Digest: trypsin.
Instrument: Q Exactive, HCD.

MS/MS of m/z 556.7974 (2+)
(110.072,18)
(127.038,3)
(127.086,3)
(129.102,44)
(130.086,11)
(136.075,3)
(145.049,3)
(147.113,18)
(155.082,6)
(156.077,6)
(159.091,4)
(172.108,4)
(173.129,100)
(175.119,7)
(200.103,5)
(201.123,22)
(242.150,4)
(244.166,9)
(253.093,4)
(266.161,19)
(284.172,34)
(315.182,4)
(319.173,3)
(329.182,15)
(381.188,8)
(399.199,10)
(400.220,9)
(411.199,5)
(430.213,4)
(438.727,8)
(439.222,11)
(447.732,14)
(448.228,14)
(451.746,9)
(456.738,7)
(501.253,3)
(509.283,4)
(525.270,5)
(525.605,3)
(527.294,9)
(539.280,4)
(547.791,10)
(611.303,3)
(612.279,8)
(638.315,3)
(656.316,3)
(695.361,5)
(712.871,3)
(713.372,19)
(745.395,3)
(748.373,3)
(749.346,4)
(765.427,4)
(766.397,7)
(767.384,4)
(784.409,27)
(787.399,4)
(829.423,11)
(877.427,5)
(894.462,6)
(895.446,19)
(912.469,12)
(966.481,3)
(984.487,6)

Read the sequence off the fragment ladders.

Precursor m/z 556.7974, charge 2+, neutral mass 1111.580 Da.

The y-ion series, read from the C-terminus, with a start of 19.018 (water plus a proton):
y1 147.113: +128.095 = K
y2 284.172: +137.059 = H
y3 399.199: +115.027 = D
y4 527.294: +128.095 = K
y5 713.372: +186.078 = W
y6 784.409: +71.037 = A
y7 912.469: +128.060 = Q
Subtract the last y ion from the whole peptide (MH+): 200.12 = a mass that would fit L/I + S, or T + V

b ladder, read from the N-terminal end, beginning with a proton (1.007):
b2 201.123: +200.116 = a mass that would fit L/I + S, or T + V
b3 329.182: +128.059 = Q
b4 400.220: +71.038 = A
b ion 829.423: +429.203 = a stretch that the mass alone does not identify
b ion 966.481: +137.058 = H
Gap from the last b ion to MH+ - H2O: 128.10 = K

From these steps alone: <200.116>QAWKDHK.

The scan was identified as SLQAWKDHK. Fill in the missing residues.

200.116 = SL (calculated 200.116)
The peptide's calculated mass is 1111.577 Da.

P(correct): 0.99
Labelled peaks: 110.072 = imm H | 129.102 = y1-18 | 130.086 = y1-17 | 147.113 = y1 | 159.091 = imm W | 172.108 = int(QA-28) | 173.129 = a2 | 200.103 = int(QA) | 201.123 = b2 | 242.150 = int(LQ) | 253.093 = int(DH) | 266.161 = y2-18 | 284.172 = y2 | 315.182 = int(WK) | 329.182 = b3 | 381.188 = y3-18 | 399.199 = y3 | 400.220 = b4 | 447.732 = y7-18(2+) | 448.228 = y7-17(2+) | 456.738 = y7(2+) | 509.283 = y4-18 | 527.294 = y4 | 547.791 = precursor-18(2+) | 695.361 = y5-18 | 713.372 = y5 | 766.397 = y6-18 | 767.384 = y6-17 | 784.409 = y6 | 829.423 = b7 | 894.462 = y7-18 | 895.446 = y7-17 | 912.469 = y7 | 966.481 = b8